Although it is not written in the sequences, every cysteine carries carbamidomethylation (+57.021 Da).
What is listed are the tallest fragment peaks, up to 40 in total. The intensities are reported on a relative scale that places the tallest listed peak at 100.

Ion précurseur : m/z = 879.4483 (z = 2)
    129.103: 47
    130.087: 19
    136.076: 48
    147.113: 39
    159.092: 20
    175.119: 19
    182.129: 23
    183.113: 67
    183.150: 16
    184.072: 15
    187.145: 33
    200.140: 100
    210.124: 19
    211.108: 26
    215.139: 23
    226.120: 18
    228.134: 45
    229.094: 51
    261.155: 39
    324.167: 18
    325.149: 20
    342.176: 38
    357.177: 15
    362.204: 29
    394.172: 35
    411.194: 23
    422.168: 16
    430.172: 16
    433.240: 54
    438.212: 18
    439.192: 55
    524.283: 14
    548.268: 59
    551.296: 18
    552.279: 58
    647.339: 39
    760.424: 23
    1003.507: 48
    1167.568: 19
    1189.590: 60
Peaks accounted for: 147.113 y1 +K, 261.155 y2 +N, 362.204 y3 +T, 433.240 y4 +A, 548.268 y5 +D, 647.339 y6 +V, 760.424 y7 +L, 1003.507 y9 +NE, 1189.590 y10 +W, 228.134 b2 +QV, 342.176 b3 +N, 129.103 y1-H2O, 130.087 y1-NH3, 210.124 b2-H2O, 211.108 b2-NH3, 324.167 b3-H2O, 325.149 b3-NH3, 438.212 b4-H2O, 439.192 b4-NH3, 551.296 b5-H2O, 552.279 b5-NH3, 200.140 a2, 229.094 internal NN, 357.177 internal NEL, 430.172 internal WNE, 159.092 immonium W
Best hit: QVNNLWNELVDATNK [99%]
Chemical formula: C76H120N22O26; Precursor error: +4.3 ppm; From protein: Spectrin alpha chain (spc-1, Q21408); Residues: 672-686; Protein's organism: Caenorhabditis elegans; Neutral mass: 1756.882 Da; Residues the ladder does not order: Q1-V2, N4-L5, N7-E8

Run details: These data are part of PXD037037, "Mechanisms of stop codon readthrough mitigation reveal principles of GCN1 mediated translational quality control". The study covers Caenorhabditis elegans and Homo sapiens. Digested with trypsin. The instrument in this experiment was Q Exactive HF; ions were fragmented by HCD.